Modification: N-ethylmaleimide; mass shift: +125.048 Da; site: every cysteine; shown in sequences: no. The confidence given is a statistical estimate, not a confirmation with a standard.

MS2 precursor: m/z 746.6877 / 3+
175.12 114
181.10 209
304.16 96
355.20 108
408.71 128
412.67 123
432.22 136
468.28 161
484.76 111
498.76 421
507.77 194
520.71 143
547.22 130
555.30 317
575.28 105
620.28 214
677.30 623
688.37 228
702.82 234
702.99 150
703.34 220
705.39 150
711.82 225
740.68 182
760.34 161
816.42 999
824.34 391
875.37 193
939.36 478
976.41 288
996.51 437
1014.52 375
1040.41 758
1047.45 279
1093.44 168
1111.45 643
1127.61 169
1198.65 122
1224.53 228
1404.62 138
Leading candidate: IPSAVGYQPTLATDM[Oxidation]GGMQER, 0.98
Modified residues: oxidation on M15
Theoretical neutral mass: 2237.0457 Da
Measured neutral mass: 2237.041 Da
Order taken from the database: I1-V5, G6-Y7, P9-T10, G17-M18
Labelled peaks: 175.12 y1 | 304.16 y2 | 355.20 internal-PSAV | 412.67 y7 2+ | 432.22 y3 | 468.28 b5 | 520.71 y9 2+ | 547.22 y10-H2O 2+ | 575.28 internal-PSAVGY | 620.28 y5 | 677.30 y6 | 688.37 b7 | 702.82 y13-H2O 2+ | 711.82 y13 2+ | 740.68 precursor-H2O 3+ | 760.34 y7-CH4SO | 816.42 b8 | 824.34 y7 | 875.37 y8-CH4SO | 939.36 y8 | 976.41 y9-CH4SO | 996.51 b10-H2O | 1014.52 b10 | 1040.41 y9 | 1047.45 y10-CH4SO | 1093.44 y10-H2O | 1111.45 y10 | 1127.61 b11 | 1198.65 b12 | 1224.53 y11 | 1404.62 y13-H2O

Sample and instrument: The study's record names Yarrowia lipolytica and Rhodotorula toruloides. Conditions of this sample: strain: IFO0880; material: cells; method: label-free data-dependent acquisition, Orbitrap Fusion Lumos. The digestion used trypsin. How were the ions fragmented? By HCD.